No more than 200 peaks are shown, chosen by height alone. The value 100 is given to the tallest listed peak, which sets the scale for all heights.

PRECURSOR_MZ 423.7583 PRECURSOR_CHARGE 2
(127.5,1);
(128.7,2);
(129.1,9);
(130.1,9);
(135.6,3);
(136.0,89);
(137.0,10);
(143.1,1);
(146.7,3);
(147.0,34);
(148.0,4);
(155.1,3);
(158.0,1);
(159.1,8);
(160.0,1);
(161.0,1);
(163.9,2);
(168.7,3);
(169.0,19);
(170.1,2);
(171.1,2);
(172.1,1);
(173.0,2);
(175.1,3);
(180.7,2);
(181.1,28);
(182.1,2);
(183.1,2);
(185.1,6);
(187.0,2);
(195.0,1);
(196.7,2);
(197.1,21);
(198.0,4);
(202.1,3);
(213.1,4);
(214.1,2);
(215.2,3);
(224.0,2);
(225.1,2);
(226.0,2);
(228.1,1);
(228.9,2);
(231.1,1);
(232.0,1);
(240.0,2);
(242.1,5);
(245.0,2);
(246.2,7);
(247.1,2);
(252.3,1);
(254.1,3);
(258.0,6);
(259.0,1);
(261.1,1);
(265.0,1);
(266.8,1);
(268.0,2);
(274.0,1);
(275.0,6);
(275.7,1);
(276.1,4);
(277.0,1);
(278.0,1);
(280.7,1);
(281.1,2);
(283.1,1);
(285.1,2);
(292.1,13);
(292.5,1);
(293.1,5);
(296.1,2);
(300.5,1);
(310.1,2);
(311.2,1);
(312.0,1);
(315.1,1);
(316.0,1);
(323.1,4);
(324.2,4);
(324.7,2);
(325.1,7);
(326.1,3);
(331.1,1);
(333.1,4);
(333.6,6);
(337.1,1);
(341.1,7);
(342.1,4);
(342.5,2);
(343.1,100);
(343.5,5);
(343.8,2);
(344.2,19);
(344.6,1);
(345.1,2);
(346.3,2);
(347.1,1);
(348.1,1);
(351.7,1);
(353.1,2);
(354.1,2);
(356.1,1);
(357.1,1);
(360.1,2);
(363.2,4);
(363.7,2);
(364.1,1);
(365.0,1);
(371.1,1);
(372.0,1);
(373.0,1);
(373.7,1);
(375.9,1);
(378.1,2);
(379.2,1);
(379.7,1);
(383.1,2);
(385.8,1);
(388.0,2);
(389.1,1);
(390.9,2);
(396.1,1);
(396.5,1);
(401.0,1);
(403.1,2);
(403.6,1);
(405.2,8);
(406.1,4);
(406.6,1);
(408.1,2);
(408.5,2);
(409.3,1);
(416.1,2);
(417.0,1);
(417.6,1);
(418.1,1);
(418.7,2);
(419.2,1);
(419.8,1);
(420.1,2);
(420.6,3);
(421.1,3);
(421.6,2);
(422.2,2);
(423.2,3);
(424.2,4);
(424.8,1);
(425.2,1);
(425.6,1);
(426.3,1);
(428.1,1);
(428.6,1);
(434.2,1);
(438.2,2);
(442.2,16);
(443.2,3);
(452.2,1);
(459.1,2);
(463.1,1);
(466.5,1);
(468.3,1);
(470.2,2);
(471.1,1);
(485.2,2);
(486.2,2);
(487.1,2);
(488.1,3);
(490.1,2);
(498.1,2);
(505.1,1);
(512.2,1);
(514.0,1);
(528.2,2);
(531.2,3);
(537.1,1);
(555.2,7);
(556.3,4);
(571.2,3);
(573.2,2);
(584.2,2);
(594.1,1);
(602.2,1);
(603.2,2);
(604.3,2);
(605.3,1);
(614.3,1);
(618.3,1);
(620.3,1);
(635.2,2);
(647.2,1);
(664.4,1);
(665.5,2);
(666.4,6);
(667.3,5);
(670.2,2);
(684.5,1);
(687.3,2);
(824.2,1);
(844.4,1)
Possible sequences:
- YQLVPVK: 99%
PTMs: none
Theoretical neutral mass: 845.5011 Da
Mass error: +1.1 ppm
Taxon: Trichodesmium erythraeum
Precursor neutral mass: 845.502 Da
Residues the ladder does not order: Y1-Q2
What each peak is:
y1-H2O+ 129.1
y1+ 147.0
y2+ 246.2
b2-NH3+ 275.0
b2+ 292.1
y3-H2O+ 325.1
y3+ 343.1
b3+ 405.2
y4+ 442.2
y4+ 13C 443.2
y5+ 555.2
y6-NH3+ 666.4

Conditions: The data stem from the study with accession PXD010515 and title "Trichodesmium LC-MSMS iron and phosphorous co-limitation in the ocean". The sample material stems from Trichodesmium erythraeum IMS101. Conditions of this sample: strain: IMS101. Proteolysis: trypsin. Measured on Orbitrap Fusion. Fragments were measured at unit resolution, so match them within 0.5 m/z.